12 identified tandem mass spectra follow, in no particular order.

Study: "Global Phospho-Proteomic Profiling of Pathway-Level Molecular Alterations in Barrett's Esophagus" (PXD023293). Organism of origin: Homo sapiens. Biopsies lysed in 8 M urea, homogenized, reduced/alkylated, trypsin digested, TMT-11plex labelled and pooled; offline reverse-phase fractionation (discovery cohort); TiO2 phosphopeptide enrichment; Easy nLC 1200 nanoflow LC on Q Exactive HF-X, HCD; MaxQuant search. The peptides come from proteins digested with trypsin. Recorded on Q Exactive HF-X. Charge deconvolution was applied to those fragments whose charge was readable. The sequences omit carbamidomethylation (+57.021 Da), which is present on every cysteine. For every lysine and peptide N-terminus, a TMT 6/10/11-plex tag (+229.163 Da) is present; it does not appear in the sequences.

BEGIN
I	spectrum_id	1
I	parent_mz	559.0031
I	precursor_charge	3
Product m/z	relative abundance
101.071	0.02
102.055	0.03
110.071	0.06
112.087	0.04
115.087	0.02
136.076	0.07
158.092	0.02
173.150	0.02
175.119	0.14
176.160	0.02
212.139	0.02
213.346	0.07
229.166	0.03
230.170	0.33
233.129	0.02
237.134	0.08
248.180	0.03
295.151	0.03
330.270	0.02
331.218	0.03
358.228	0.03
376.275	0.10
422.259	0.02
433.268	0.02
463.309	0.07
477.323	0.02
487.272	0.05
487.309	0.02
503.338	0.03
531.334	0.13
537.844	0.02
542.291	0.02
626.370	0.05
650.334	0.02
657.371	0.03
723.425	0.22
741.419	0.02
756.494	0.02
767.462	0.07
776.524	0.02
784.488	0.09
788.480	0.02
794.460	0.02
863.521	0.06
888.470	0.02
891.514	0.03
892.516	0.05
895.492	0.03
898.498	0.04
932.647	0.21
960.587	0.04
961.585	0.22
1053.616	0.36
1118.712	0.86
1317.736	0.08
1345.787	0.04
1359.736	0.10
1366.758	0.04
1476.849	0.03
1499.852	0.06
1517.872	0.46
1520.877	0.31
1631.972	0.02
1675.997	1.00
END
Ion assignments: y1 +K (376.275); y2 +S (463.309); y3 +Y (626.370); y4 +P (723.425); y5 +A (794.460); y6 +P (891.514); b1 +T (331.218); b3 +TV (531.334); b5 +PR (784.488); b5-17 (767.462); a3 (503.338); a5 (756.494); immonium R-17 (112.087); immonium Y (136.076); tag ion (230.170)
Potential peptides:
#1 TTVPRPAPYSK | 0.99
Elemental formula: C71[13C]8H129N17[15N]2O20; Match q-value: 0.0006; Protein match: Rab3 GTPase-activating protein catalytic subunit (RAB3GAP1, Q15042)

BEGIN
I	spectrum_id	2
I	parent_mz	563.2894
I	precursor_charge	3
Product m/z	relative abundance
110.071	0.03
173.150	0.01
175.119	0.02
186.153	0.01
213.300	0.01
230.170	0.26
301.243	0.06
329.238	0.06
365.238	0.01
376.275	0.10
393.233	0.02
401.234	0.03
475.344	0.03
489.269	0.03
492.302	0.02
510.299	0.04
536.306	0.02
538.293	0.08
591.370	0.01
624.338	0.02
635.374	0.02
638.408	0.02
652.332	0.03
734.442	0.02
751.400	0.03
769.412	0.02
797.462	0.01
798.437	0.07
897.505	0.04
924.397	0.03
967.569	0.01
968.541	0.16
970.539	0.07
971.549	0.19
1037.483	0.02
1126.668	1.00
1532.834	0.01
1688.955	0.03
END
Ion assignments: y1 +R (175.119); y8 (924.397); y9 +I (1037.483); b2 +GN (401.234); b3 +H (538.293); a3 (510.299); immonium H (110.071); tag ion (230.170)
Potential peptides:
#1 GNHIISGTCASWR | 0.90
Elemental formula: C69[13C]4H115N22[15N]O21S; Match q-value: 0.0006; Protein match: Thioredoxin-interacting protein (TXNIP, Q9H3M7)

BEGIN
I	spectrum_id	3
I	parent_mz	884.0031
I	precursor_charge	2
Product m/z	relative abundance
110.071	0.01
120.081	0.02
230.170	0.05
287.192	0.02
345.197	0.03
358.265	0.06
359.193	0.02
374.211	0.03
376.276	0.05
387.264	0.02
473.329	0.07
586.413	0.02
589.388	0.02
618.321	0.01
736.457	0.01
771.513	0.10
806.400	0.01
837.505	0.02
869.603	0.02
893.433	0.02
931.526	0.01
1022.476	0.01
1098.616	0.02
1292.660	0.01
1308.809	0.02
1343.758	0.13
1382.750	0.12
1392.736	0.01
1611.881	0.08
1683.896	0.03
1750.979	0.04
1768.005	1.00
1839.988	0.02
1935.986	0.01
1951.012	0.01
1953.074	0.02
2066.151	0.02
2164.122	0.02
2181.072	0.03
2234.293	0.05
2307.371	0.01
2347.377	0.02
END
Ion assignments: y1 +K (376.276); y3 +NV (589.388); y4 +F (736.457); y5 +T (837.505); y7 +NF (1098.616); b1 +G (287.192); b9 (1292.660); a2 (358.265); immonium F (120.081); tag ion (230.170)
Potential peptides:
#1 GVPWNFTFNVK | 0.90
Elemental formula: C80[13C]8H129N17[15N]2O19; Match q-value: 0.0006; Protein match: Protein 4.1 (EPB41, P11171)

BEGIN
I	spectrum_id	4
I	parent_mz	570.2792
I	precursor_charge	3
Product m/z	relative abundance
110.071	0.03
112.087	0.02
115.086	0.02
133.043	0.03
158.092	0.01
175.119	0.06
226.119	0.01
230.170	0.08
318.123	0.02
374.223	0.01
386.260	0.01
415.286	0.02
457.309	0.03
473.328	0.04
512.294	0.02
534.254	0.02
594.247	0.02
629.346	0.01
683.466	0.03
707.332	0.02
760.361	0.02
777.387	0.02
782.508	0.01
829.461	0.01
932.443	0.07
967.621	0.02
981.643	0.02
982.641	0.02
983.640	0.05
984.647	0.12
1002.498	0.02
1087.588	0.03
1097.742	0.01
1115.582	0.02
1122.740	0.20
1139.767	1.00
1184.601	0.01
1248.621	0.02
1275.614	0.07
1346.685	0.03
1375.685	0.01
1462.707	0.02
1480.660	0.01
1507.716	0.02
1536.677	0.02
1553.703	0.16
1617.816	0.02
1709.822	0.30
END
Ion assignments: y1 +R (175.119); y4 +CVC (594.247); y5 +L (707.332); y7 +PQ (932.443); b2 +GS (374.223); b3 +C (534.254); b5 +SR (777.387); b7 +PQ (1002.498); b8 +L (1115.582); b9 +C (1275.614); y1-17 (158.092); y2-17 (318.123); b5-17 (760.361); a8 (1087.588); immonium R-17 (112.087); immonium C(cam) (133.043); tag ion (230.170)
Potential peptides:
#1 GSCSRPQLCVCR | 0.90
Elemental formula: C64[13C]4H118N23[15N]O21S3; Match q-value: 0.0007; Protein match: Latent-transforming growth factor beta-binding protein 2 (LTBP2, Q14767)

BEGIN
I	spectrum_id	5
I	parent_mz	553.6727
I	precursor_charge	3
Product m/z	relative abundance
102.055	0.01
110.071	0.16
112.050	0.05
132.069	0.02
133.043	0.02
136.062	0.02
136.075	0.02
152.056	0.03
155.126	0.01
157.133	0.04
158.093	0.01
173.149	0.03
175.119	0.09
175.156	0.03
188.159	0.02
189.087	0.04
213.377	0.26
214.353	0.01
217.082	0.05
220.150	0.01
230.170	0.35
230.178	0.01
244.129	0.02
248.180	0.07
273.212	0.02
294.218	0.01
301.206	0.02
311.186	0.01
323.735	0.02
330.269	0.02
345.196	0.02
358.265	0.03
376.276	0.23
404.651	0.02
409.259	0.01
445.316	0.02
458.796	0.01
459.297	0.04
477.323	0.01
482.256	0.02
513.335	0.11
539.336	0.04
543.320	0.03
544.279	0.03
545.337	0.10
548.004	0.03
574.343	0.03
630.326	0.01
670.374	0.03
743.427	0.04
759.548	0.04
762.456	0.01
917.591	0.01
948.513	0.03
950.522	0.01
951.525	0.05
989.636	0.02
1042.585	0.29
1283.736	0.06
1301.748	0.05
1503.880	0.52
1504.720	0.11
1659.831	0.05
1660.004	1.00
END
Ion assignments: y1 +K (376.276); y2 +H (513.335); y4 +TE (743.427); b1^2 +K (294.218); b4^2 +SLE (458.796); b7 +TEH (1283.736); y1-18 (358.265); a3 (759.548); immonium E (102.055); immonium H (110.071); tag ion (230.170)
Potential peptides:
#1 KSLETEHK | 0.90
Elemental formula: C65[13C]12H130N15[15N]3O21; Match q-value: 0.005; Protein match: Dolichyl-diphosphooligosaccharide--protein glycosyltransferase subunit 1 (RPN1, P04843)

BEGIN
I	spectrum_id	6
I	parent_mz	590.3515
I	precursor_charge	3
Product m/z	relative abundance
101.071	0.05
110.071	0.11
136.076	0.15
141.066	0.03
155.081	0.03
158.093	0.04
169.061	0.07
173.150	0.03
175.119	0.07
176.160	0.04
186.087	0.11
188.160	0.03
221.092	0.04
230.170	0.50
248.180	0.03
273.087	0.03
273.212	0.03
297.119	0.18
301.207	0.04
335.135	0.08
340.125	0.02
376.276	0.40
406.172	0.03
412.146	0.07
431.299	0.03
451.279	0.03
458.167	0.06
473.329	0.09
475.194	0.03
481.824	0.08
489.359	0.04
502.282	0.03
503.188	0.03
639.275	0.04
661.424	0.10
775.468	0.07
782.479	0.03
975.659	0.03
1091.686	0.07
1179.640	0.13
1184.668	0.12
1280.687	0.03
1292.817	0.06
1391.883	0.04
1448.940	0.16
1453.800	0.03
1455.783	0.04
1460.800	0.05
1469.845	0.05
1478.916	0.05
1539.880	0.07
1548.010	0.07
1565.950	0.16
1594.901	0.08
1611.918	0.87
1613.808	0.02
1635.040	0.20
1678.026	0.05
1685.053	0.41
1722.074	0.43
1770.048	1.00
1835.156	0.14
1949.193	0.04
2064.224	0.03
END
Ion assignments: y1 +K (376.276); y2 +L (489.359); y4 +KE (975.659); b1 +A (301.207); b3 +SN (502.282); b7 (1280.687); a1 (273.212); immonium Y (136.076); tag ion (230.170)
Potential peptides:
#1 ASNYEKELK | 0.90
Elemental formula: C71[13C]12H136N15[15N]3O23; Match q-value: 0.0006; Protein match: Coiled-coil domain-containing protein 167 (CCDC167, Q9P0B6)

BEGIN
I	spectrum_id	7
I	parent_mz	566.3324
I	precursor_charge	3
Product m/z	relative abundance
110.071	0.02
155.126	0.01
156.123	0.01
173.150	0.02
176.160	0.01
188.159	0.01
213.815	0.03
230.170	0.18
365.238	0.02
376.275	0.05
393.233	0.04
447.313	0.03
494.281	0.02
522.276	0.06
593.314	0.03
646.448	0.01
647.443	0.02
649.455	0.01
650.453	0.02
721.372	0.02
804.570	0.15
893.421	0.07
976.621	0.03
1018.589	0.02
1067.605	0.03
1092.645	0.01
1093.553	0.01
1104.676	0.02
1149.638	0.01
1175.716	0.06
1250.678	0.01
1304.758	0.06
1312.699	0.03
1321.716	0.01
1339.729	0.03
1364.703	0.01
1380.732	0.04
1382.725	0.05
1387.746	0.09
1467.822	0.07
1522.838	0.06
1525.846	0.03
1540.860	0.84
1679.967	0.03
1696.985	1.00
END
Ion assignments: y1 +K (376.275); y2 +A (447.313); y3 +K (804.570); y5 +GD (976.621); y6 +Q (1104.676); y7 +A (1175.716); y8 +E (1304.758); b1 +Y (393.233); b2 +E (522.276); b3 +A (593.314); b4 +Q (721.372); b6 +GD (893.421); b7 +K (1250.678); b8 +A (1321.716); a1 (365.238); a2 (494.281); precursor (1696.985); tag ion (230.170)
Potential peptides:
#1 YEAQGDKAK | 0.99
Elemental formula: C67[13C]12H128N15[15N]3O22; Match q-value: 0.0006; Protein match: Vacuolar protein sorting-associated protein 4B (VPS4B, O75351)

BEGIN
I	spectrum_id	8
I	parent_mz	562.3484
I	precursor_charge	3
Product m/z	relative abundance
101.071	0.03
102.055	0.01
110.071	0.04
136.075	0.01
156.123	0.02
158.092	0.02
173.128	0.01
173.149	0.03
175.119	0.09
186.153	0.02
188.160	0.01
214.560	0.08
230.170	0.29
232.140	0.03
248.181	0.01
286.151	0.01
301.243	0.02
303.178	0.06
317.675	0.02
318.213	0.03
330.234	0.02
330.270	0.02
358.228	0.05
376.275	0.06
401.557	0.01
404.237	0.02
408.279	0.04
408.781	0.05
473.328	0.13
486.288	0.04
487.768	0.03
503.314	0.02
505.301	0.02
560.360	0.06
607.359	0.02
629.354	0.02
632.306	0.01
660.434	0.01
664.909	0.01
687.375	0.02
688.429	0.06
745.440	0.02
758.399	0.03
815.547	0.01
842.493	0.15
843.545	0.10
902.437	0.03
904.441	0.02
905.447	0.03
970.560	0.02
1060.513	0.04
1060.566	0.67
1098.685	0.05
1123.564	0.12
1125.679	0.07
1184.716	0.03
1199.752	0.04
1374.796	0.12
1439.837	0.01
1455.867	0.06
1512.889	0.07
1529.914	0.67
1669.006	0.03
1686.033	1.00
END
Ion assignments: y1 +K (376.275); y2 +P (473.328); y7 (842.493); y9 +GA (970.560); b2 +GA (358.228); b5 +KGA (843.545); a2 (330.234); a5 (815.547); tag ion (230.170)
Potential peptides:
#1 GAKGATGPGGPK | 0.90
Elemental formula: C66[13C]12H132N17[15N]3O20; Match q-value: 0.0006; Protein match: Collagen alpha-2(XI) chain (COL11A2, P13942)

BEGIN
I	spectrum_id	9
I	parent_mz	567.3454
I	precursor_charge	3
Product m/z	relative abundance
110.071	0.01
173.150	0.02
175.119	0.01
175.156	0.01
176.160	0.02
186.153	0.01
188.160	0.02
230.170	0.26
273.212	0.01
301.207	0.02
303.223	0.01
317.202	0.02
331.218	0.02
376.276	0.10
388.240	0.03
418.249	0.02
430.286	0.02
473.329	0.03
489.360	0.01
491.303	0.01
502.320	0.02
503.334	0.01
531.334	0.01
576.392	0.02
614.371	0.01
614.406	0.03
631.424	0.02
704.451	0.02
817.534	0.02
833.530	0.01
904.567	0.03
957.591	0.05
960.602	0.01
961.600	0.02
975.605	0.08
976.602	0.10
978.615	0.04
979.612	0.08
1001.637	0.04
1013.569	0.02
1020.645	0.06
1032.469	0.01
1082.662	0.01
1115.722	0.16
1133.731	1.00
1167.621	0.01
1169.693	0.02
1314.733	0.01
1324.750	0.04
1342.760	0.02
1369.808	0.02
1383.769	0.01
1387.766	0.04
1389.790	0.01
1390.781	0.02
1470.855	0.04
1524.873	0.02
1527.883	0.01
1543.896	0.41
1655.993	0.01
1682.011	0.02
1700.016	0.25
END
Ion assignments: y1 +K (376.276); y2 +D (491.303); y5 +SFK (1082.662); y6 +S (1169.693); y8 +SI (1369.808); b1 +T (331.218); b2 +S (418.249); b3 +I (531.334); b8 (1324.750); a1 (303.223); a3 (503.334); precursor (1700.016); tag ion (230.170)
Potential peptides:
#1 TSISSFKDK | 0.90
Elemental formula: C68[13C]12H133N14[15N]3O22; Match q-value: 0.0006; Protein match: Plastin-1 (PLS1, Q14651)

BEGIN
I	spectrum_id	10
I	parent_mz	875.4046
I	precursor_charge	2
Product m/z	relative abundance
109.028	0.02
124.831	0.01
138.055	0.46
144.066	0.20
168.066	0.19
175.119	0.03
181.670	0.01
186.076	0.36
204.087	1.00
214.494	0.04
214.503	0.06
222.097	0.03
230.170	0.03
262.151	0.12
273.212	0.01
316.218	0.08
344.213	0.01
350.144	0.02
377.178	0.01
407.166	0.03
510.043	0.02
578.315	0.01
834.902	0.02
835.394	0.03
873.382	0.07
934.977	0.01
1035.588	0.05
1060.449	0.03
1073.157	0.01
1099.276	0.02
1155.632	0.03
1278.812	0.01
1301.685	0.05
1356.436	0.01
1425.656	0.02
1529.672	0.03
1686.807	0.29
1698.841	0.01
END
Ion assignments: y1 +R (175.119); y2 +S (262.151); y3 +D (377.178); y8 (873.382); b1 +N (344.213); a1 (316.218); tag ion (230.170)
Potential peptides:
#1 NM(ox)TVADSGTNHDSR | 0.90
Elemental formula: C65[13C]4H113N22[15N]O28S; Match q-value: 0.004; Protein match: Periplakin (PPL, O60437)

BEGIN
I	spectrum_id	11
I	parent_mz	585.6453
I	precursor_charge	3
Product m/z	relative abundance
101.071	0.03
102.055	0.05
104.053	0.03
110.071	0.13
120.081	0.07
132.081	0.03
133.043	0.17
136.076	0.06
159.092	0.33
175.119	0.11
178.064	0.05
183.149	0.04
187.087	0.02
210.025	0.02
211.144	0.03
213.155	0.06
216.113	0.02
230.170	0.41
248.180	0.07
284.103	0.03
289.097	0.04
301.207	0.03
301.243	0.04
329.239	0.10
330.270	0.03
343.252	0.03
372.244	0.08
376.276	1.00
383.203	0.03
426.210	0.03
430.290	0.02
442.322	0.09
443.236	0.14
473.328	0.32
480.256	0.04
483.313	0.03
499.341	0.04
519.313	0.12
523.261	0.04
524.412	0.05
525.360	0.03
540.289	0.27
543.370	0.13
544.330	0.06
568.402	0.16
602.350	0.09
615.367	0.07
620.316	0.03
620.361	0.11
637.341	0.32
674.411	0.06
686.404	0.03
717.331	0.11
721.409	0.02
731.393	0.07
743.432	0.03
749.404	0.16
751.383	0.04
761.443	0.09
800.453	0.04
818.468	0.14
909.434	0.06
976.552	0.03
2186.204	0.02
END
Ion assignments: y1 +R (175.119); y4 +PGN (443.236); y5 +P (540.289); y6 +P (637.341); y7 +N (751.383); b1 +V (329.239); b2 +L (442.322); b3 +T (543.370); b4 +M (674.411); b5 +S (761.443); b6 +G (818.468); y4-17 (426.210); y5-17 (523.261); y6-17 (620.316); b3-18 (525.360); b5-18 (743.432); b6-18 (800.453); a1 (301.243); immonium M (104.053); immonium W (159.092); tag ion (230.170)
Potential peptides:
#1 VLTMSGWNPPPGNR | 0.99
Elemental formula: C75[13C]4H124N21[15N]O21S; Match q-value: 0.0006; Protein match: Clustered mitochondria protein homolog (CLUH, O75153)

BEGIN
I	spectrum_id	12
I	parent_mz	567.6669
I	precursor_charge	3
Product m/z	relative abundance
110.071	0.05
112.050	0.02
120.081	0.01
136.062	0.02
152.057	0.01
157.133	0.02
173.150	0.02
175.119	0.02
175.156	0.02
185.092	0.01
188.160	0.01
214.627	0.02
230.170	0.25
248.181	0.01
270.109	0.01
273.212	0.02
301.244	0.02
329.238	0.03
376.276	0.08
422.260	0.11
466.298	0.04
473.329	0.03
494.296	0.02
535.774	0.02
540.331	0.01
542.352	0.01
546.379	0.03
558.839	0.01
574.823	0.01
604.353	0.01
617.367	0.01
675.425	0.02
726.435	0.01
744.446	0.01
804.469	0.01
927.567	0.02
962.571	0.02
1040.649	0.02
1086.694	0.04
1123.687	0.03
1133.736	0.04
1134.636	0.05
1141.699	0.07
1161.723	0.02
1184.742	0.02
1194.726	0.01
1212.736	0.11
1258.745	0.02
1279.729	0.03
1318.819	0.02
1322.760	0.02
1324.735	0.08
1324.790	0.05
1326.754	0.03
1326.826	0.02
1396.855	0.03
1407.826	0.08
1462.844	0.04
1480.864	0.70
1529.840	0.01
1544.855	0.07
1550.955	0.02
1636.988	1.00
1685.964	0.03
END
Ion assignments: y1 +K (376.276); y3 +GL (546.379); y4 +E (675.425); y5 +E (804.469); y6 +K (1161.723); y7 +Y (1324.790); b4-64 (962.571); tag ion (230.170)
Potential peptides:
#1 M(ox)YKEEGLK | 0.90
Elemental formula: C68[13C]12H132N13[15N]3O21S; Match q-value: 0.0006; Protein match: Solute carrier family 25 member 3 (SLC25A3, Q00325)